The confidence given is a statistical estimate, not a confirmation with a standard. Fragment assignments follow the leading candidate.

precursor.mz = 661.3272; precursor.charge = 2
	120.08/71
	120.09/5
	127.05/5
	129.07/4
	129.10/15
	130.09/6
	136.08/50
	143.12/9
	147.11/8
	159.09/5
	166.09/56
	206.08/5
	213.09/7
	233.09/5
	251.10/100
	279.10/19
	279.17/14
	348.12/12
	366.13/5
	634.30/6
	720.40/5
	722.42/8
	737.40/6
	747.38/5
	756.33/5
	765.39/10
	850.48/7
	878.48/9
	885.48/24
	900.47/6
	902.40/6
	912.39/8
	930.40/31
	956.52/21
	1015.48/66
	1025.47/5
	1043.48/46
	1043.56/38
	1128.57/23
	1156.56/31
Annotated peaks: 166.09 is y1 +F, 279.17 is y2 +L, 722.42 is y6, 885.48 is y7 +Y, 956.52 is y8 +A, 1043.56 is y9 +S, 279.10 is b2 +DY, 366.13 is b3 +S, 756.33 is b6 +AYR, 930.40 is b8 +SS, 1043.48 is b9 +L, 1156.56 is b10 +L, 348.12 is b3-H2O, 912.39 is b8-H2O, 1025.47 is b9-H2O, 251.10 is a2, 902.40 is a8, 1015.48 is a9, 1128.57 is a10, 120.08 is immonium F, 136.08 is immonium Y
Candidates, best first:
- DYSAYRSSLLF 99%
Chemical formula: C61H88N14O19
Intensity explained: 83%
Backbone bonds with an ion: 8 of 10
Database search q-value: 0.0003
Order taken from the database: D1-Y2

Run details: Digested with trypsin. Mass spectrometer: Orbitrap Exploris 480. Fragmentation method: HCD.